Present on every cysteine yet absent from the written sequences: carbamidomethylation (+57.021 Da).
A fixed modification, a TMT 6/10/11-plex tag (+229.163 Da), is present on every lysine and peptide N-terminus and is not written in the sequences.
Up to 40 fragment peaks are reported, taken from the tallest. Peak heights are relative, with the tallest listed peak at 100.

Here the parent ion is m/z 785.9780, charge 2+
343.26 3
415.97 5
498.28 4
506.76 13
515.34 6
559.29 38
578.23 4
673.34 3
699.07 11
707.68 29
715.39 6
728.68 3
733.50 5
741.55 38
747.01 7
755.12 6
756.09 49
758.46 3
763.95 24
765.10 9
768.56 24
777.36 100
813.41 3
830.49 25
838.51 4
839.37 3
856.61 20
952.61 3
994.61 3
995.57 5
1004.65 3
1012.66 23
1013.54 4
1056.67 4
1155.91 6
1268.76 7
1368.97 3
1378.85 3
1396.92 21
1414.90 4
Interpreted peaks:
m/z 343.26: b1
m/z 506.76: y8^2
m/z 515.34: y4
m/z 559.29: b3
m/z 699.07: b10^2
m/z 715.39: b4
m/z 741.55: y6
m/z 777.36: parent-H2O^2
m/z 813.41: b5-NH3
m/z 830.49: b5
m/z 838.51: y7-H2O
m/z 856.61: y7
m/z 994.61: y8-H2O
m/z 995.57: y8-NH3
m/z 1012.66: y8
m/z 1013.54: y8 iso1
m/z 1056.67: b7
m/z 1155.91: b8
m/z 1268.76: b9
m/z 1368.97: a10
m/z 1378.85: b10-H2O
m/z 1396.92: b10
Peptide candidates:
1) LTDRDIIVLQR (99%)
Chemical formula: C66[13C]4H124N19[15N]O20; Monoisotopic mass: 1569.9405 Da; Bond coverage: 8 of 10; Protein's organism: Homo sapiens; Precursor neutral mass: 1569.941 Da; Order not shown by the fragments: T2-D3

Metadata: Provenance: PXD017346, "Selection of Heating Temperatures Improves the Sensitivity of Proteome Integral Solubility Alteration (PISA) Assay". organism=Homo sapiens. Sample conditions: material: cell line lysate. For digestion, trypsin was used. Acquisition: CID on Orbitrap Fusion. Fragment m/z values are accurate only to about 0.5.